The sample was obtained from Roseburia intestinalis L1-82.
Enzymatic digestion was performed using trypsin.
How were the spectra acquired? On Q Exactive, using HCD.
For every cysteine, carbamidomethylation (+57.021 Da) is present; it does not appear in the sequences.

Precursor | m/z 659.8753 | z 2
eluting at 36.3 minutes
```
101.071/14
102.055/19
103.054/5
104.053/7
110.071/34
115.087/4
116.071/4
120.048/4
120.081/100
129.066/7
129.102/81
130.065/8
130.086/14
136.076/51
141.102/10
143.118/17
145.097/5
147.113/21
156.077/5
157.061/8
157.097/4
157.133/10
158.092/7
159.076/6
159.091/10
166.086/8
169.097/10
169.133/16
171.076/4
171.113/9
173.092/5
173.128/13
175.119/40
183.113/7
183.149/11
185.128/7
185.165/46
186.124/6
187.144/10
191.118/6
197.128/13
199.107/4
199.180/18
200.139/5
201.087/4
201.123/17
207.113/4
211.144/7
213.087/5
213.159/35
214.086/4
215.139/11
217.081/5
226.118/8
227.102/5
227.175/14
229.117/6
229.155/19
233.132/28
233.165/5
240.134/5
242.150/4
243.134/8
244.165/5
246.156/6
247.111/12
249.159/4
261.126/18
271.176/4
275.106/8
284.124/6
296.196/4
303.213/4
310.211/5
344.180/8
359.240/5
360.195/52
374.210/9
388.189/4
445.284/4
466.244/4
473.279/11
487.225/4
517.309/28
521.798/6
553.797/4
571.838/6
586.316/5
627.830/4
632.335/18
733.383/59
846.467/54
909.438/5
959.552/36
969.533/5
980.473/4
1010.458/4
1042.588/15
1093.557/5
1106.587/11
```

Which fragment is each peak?
immonium M = 104.053, y1-NH3 = 158.092, y1 = 175.119, a2 = 185.165, b2 = 213.159, y2-NH3 = 271.176, b3-CH4SO = 296.196, y3 = 359.240, b3 = 360.195, M[Oxidation]LL internal = 374.210, a4 = 445.284, b4 = 473.279, y5 = 517.309, y10-CH4SO++ = 521.798, y10++ = 553.797, y6 = 632.335, y7 = 733.383, y8 = 846.467, y9 = 959.552, y10-CH4SO = 1042.588, y10 = 1106.587

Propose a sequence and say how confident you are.
LVM[Oxidation]LLTDSAAIR
Certainty: very high
Also possible: n/a

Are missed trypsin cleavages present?
Missed cleavages: none.

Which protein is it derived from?
Lysine--tRNA ligase (lysS, C7G5P4), residues 471 to 482.

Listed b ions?
b2, b3 and b4.